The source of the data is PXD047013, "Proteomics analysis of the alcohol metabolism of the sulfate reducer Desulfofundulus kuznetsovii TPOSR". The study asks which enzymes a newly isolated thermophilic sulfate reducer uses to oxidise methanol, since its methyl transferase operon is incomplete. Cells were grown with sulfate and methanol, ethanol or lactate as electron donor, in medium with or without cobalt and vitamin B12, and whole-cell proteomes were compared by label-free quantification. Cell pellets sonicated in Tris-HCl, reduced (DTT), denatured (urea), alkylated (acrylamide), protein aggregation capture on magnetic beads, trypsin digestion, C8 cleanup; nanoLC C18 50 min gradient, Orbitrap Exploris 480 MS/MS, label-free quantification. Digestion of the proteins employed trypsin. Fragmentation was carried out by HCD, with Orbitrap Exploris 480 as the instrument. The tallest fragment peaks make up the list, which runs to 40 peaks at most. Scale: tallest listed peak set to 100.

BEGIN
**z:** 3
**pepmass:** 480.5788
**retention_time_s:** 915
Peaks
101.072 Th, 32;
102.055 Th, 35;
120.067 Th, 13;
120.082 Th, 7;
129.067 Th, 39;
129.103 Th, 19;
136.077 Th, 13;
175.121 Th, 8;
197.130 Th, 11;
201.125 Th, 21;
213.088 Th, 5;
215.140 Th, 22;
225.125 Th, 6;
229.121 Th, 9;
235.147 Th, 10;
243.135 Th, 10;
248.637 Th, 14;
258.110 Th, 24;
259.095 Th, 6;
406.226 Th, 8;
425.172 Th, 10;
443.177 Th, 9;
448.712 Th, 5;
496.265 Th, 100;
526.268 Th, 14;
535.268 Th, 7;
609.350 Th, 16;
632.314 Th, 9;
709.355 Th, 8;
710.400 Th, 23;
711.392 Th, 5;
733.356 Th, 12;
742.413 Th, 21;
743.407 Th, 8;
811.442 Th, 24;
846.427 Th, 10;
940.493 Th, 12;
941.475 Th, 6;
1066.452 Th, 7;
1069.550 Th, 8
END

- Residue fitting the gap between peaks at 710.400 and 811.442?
  Gap 101.042: threonine (T), residue mass 101.048.

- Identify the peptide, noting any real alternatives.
  GAEIEETTLPHSR
Certainty: 99%

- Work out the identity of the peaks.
  496.265 = y4, 129.067 = b2, 102.055 = imm E, 101.072 = a2, 811.442 = y7, 258.110 = b3, 710.400 = y6, 215.140 = internal-TL, 609.350 = y5, 248.637 = y4^2, 526.268 = y9-H2O^2, 940.493 = y8, 197.130 = internal-TL-H2O, 243.135 = internal-EI, 406.226 = y7^2, 175.121 = y1, 535.268 = y9^2, 259.095 = internal-EE, 225.125 = internal-EI-H2O

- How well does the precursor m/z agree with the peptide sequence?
  That is an error of +6.5 ppm, since the calculated m/z is 480.5757.

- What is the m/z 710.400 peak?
  For m/z 710.400, the assignment is y6: the last 6 residues (TLPHSR), charge 1+.

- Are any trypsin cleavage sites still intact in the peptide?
  None were missed.

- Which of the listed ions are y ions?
  y1, y4, y5, y6, y7, y8 and y9.